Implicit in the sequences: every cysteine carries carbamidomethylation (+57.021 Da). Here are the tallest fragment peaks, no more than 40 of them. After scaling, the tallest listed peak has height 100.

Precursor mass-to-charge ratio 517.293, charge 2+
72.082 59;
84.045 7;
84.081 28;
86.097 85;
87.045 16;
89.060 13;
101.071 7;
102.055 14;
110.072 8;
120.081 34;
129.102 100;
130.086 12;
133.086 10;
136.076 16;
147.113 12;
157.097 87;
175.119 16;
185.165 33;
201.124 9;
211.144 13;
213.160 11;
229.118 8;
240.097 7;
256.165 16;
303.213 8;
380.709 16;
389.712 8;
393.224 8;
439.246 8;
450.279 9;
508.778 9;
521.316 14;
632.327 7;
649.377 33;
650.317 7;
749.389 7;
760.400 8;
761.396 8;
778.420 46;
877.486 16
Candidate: (carb)-LVEQAFRK
Reliability: 0.99
Formula: C46H76N14O13
Theoretical neutral mass: 1032.5716 Da
Organism: Homo sapiens
Order not shown by the fragments: none
Marked peaks: {"72.082": "Imm-V", "84.045": "Imm-E-H2O", "84.081": "Imm-K-NH3", "86.097": "Imm-L/I", "101.071": "Imm-Q", "102.055": "Imm-E", "120.081": "Imm-F", "129.102": "a1", "130.086": "y1-NH3", "147.113": "y1", "157.097": "b1", "201.124": "int VE-CO", "229.118": "int VE", "256.165": "b2", "303.213": "y2", "380.709": "y6-H2O^2+", "389.712": "y6^2+", "439.246": "y7^2+", "450.279": "y3", "508.778": "parent-NH3^2+", "521.316": "y4", "649.377": "y5", "760.400": "y6-H2O", "761.396": "y6-NH3", "778.420": "y6", "877.486": "y7"}

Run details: The sample derives from Homo sapiens. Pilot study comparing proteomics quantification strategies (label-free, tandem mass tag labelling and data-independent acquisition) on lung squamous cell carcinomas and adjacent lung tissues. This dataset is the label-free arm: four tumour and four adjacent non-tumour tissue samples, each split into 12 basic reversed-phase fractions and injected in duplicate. The sample was digested using trypsin. Peptide fragmentation: HCD.